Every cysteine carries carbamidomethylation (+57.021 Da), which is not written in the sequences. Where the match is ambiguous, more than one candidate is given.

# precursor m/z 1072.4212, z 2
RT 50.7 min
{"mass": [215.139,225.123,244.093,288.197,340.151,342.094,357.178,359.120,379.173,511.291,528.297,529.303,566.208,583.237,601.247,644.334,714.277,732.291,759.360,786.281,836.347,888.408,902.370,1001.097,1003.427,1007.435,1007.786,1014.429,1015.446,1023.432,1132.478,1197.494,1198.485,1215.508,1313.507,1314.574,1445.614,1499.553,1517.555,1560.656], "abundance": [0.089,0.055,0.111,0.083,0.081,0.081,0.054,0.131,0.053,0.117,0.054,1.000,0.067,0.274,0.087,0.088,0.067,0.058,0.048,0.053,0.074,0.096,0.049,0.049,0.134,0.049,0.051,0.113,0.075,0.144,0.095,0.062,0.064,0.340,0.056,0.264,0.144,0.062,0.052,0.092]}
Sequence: ELDQDMVT(ph)EDEDDPGSHK(+4)
ID confidence: 0.99
PTMs: phosphorylation on T8 and a SILAC label on K18; Molecular formula: C82H123[2H]4N22O41PS; Backbone bonds with an ion: 10 of 17; Precursor neutral mass: 2142.828 Da
Marked peaks:
- a2, 215.139
- b2-H2O, 225.123
- internal-DQ, 244.093
- y2, 288.197
- b3-H2O, 340.151
- internal-LDQ, 357.178
- internal-DQD, 359.120
- internal-PGSH, 379.173
- y5-H2O, 511.291
- y5, 529.303
- b5-H2O, 583.237
- b5, 601.247
- y6, 644.334
- b6-H2O, 714.277
- b6, 732.291
- y7, 759.360
- y8, 888.408
- y16-H3PO4(2+), 902.370
- y9, 1003.427
- precursor-H3PO4(2+), 1023.432
- y10, 1132.478
- y11-H3PO4, 1215.508
- y11, 1313.507
- y12-H3PO4, 1314.574
- y13-H3PO4, 1445.614
- b13-H3PO4, 1517.555
- y14-H3PO4, 1560.656

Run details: Sample origin: Homo sapiens. The protease used was trypsin. The instrument in this experiment was Q Exactive HF-X; ions were fragmented by HCD.